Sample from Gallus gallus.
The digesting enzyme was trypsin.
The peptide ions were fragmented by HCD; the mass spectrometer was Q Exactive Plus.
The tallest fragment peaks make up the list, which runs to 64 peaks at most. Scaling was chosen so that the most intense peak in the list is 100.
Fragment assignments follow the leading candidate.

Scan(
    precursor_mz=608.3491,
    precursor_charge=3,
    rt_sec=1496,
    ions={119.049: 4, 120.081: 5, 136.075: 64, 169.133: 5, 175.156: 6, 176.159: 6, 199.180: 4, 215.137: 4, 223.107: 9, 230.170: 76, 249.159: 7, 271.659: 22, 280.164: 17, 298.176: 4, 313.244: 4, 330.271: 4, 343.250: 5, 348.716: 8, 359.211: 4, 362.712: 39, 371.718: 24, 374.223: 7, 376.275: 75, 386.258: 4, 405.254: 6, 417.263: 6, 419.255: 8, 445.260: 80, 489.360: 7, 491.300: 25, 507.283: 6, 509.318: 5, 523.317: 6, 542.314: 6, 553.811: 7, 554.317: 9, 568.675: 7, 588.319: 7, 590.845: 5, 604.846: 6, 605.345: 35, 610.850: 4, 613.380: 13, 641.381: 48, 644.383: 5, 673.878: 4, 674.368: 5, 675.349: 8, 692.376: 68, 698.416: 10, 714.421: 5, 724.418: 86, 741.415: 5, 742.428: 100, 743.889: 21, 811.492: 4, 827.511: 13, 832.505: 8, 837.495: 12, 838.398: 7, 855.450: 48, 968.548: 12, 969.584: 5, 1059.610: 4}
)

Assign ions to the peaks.
136.08 immonium Y, 215.14 internal-TL, 230.17 intact tag, 280.16 internal-PVT-18, 298.18 internal-PVT, 374.22 b(2), 376.28 y(1), 417.26 a(3), 445.26 b(3), 491.30 y(2), 542.31 b(4), 588.32 y(3)-17, 605.35 y(3), 641.38 b(5), 674.37 y(4)-18, 675.35 y(4)-17, 692.38 y(4), 724.42 b(6)-18, 742.43 b(6), 837.50 b(7)-18

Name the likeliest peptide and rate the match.
(tmt)-GSAPVTLIYSNDK(tmt)
Reliability: confident
Not ruled out: nothing close

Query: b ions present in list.
b2, b3, b4, b5 and b6.

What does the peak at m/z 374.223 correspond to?
m/z 374.223 is assigned as b(2), that is, the first 2 residues (GS), charge 1+.